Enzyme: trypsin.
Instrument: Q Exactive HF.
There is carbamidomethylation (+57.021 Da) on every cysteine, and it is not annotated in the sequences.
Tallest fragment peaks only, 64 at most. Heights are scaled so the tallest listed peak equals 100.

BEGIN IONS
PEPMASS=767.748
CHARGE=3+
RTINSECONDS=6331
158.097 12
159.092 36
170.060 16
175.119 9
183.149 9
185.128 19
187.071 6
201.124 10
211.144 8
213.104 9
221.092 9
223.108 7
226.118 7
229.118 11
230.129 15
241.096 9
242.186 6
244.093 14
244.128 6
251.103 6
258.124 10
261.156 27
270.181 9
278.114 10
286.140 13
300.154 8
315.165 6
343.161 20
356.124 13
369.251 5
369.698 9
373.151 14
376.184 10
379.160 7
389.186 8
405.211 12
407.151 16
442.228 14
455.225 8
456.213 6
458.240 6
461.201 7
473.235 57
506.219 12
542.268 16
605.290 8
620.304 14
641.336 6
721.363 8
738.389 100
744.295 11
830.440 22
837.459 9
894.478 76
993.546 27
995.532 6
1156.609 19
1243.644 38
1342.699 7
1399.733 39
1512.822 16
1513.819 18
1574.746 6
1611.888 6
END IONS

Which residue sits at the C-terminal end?
R = arginine.

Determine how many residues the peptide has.
Residues: 22.

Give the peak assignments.
175.12 [y1], 542.27 [y4], 641.34 [y5], 738.39 [y6], 369.70 [y6++], 837.46 [y7], 894.48 [y8], 993.55 [y9], 1156.61 [y10], 1243.64 [y11], 1342.70 [y12], 1399.73 [y13], 1512.82 [y14], 1611.89 [y15], 185.13 [b2], 405.21 [b4], 721.36 [y6-NH3], 187.07 [internal-GE], 201.12 [internal-EV-CO], 221.09 [internal-YG], 223.11 [internal-SY-CO], 226.12 [internal-GVS-H2O], 229.12 [internal-EV], 244.09 [internal-GGE], 244.13 [internal-GVS], 251.10 [internal-SY], 270.18 [internal-VIG], 278.11 [internal-YGG], 286.14 [internal-GEV], 343.16 [internal-GGEV], 369.25 [internal-VVIG], 1513.82 [y14 M+1]

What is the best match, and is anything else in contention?
AIYGGEVVIGVSYVGVPVHTER
Match probability: 0.99
Also possible: none